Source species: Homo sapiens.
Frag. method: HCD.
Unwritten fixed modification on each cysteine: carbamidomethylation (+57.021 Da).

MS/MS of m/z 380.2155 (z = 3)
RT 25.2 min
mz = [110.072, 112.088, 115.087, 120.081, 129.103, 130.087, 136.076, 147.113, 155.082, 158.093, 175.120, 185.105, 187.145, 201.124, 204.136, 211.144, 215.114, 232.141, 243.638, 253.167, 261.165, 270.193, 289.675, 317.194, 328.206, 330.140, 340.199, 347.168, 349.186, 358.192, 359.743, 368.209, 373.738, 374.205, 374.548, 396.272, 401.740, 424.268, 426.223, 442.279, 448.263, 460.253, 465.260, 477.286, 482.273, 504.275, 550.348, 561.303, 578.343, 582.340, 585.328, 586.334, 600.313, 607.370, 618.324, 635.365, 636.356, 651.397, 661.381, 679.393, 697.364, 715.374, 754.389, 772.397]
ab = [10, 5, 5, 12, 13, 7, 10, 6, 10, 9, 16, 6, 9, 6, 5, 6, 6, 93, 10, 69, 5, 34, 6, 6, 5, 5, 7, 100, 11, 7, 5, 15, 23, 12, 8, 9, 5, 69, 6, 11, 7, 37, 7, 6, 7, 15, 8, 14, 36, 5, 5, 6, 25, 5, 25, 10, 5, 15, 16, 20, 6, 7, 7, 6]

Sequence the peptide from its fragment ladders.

The precursor ion at m/z 380.2155 carries charge 3+, so its neutral mass is 1137.625 Da.

y ions: C-terminus first, starting mass water plus a proton (19.018):
y1 175.120: +156.102 = R
y2 232.141: +57.021 = G
y3 347.168: +115.027 = D
y4 460.253: +113.085 = L/I
y5 561.303: +101.050 = T
y6 618.324: +57.021 = G
y7 715.374: +97.050 = P
y8 772.397: +57.023 = G
MH+ - last y ion: 366.23 = a gap of unknown composition

b ladder, read from the N-terminal end, beginning with a proton (1.007):
b2 270.193: +269.186 = a gap, perhaps L/I + R
b4 424.268: +154.075 = a gap, perhaps G + P
b6 578.343: +154.075 = a gap, perhaps G + P
b7 679.393: +101.050 = T

Given the precursor mass, the b ion at 270.193 and the y ion at 772.397 break bonds that are 97.05 apart: P

Putting the steps together: <269.186>PGPGTLDGR. This is not a full sequence. Leu and Ile weigh the same, so both are written L.

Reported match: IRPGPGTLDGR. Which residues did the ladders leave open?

Gap 269.186 -> IR (269.185)
The peptide's calculated mass is 1137.625 Da.

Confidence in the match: near certain
Peaks accounted for: [(112.088, "R-NH3 immonium"), (155.082, "PG internal"), (158.093, "y1-NH3"), (175.120, "y1"), (215.114, "y2-NH3"), (232.141, "y2"), (253.167, "b2-NH3"), (261.165, "b5++"), (270.193, "b2"), (289.675, "b6++"), (330.140, "y3-NH3"), (340.199, "b7++"), (347.168, "y3"), (349.186, "y7-H2O++"), (358.192, "y7++"), (396.272, "a4"), (424.268, "b4"), (426.223, "y9-H2O++"), (460.253, "y4"), (504.275, "y10-H2O++"), (550.348, "a6"), (561.303, "y5"), (578.343, "b6"), (600.313, "y6-H2O"), (618.324, "y6"), (651.397, "a7"), (661.381, "b7-H2O"), (679.393, "b7"), (697.364, "y7-H2O"), (715.374, "y7"), (754.389, "y8-H2O"), (772.397, "y8")]